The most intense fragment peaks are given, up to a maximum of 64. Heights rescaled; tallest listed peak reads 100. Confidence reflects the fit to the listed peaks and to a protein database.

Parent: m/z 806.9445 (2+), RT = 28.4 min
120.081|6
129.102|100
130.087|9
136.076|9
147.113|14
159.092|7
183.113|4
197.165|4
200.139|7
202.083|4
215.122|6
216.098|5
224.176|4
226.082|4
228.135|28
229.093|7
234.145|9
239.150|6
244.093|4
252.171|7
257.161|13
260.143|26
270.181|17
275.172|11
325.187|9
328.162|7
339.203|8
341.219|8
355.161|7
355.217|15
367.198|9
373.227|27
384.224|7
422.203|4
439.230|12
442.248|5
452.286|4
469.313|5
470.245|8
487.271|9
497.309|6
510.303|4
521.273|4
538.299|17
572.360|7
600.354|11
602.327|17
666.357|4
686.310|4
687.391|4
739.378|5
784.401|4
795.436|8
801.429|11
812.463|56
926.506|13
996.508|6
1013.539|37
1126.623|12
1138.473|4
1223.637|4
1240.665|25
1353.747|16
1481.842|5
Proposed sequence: MKLNISNPLNNVQK
Match probability: 99%
Modifications: none
Chemical formula: C69H121N21O21S
Mass error: -1.4 ppm
Intensity explained: 78%
Bond coverage: 10 of 13
From protein: 40S ribosomal protein S6 (PF3D7_1342000, Q8IDR9)
Location: 1-14
Protein's organism: Plasmodium falciparum
Stretches of unproven order: P8-L9, N10-V12
Ion assignments: [(129.102, "y1-H2O+"), (130.087, "y1-NH3+"), (147.113, "y1+"), (200.139, "internal LN-CO"), (202.083, "internal SN"), (228.135, "internal LN"), (229.093, "internal NN"), (257.161, "y2-H2O+"), (260.143, "b2+"), (275.172, "y2+"), (325.187, "internal NPL"), (328.162, "internal NNV"), (341.219, "internal LNI"), (355.217, "b3-H2O+"), (373.227, "b3+"), (439.230, "internal NPLN"), (469.313, "internal KLNI"), (470.245, "b4-NH3+"), (487.271, "b4+"), (538.299, "internal PLNNV"), (572.360, "a5+"), (600.354, "b5+"), (602.327, "y5+"), (666.357, "internal PLNNVQ"), (687.391, "b6+"), (784.401, "b7-NH3+"), (795.436, "y7-NH3+"), (801.429, "b7+"), (812.463, "y7+"), (926.506, "y8+"), (996.508, "y9-NH3+"), (1013.539, "y9+"), (1126.623, "y10+"), (1223.637, "y11-NH3+"), (1240.665, "y11+"), (1353.747, "y12+"), (1481.842, "y13+")]

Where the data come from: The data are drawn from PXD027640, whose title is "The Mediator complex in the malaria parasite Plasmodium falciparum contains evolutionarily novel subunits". The biological source of the sample is Plasmodium falciparum 3D7. Protease used: trypsin. MS/MS acquired on Q Exactive.